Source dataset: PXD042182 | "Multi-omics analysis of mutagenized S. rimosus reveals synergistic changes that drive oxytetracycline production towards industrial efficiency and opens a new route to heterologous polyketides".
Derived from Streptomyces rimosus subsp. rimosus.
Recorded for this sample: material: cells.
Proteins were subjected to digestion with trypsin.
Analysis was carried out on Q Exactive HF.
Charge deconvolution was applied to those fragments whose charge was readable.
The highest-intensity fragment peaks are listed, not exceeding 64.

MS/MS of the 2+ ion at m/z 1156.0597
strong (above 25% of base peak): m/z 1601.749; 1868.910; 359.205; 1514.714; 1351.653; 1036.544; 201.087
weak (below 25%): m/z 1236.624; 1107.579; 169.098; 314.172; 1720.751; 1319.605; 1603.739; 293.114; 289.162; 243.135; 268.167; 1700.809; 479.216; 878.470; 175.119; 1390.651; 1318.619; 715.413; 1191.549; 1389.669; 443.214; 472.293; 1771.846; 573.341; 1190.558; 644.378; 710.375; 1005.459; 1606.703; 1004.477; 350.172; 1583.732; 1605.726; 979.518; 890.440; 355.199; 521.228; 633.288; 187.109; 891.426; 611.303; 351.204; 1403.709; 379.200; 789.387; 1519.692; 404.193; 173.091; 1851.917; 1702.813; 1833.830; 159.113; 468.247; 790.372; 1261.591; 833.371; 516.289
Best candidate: AELEPAVSYDEAGTYAATLPSR
Match confidence: 99%
Molecular formula: C101H155N25O37 | Calculated mass: 2310.1016 Da | Precursor error: +1.4 ppm | Matched intensity: 73% | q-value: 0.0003 | Protein: Phthiocerol/phthiodiolone dimycocerosyl transferase (hpxO10, A0ABY3ZDU0) | Position in protein: 677-698 | Precursor neutral mass: 2310.105 Da | Order not shown by the fragments: A1-E2, P20-S21
Peak identities: 175.119 (y1) | 359.205 (y3) | 472.293 (y4) | 573.341 (y5) | 644.378 (y6) | 715.413 (y7) | 878.470 (y8) | 979.518 (y9) | 1036.544 (y10) | 1107.579 (y11) | 1236.624 (y12) | 1351.653 (y13) | 1514.714 (y14) | 1601.749 (y15) | 1700.809 (y16) | 1771.846 (y17) | 1868.910 (y18) | 201.087 (b2) | 314.172 (b3) | 443.214 (b4) | 611.303 (b6) | 710.375 (b7) | 1583.732 (y15-H2O) | 173.091 (a2) | 159.113 (internal-VS-CO) | 169.098 (internal-PA) | 187.109 (internal-VS) | 243.135 (internal-EL) | 268.167 (internal-PAV) | 350.172 (internal-VSY) | 355.199 (internal-PAVS) | 633.288 (internal-PAVSYD)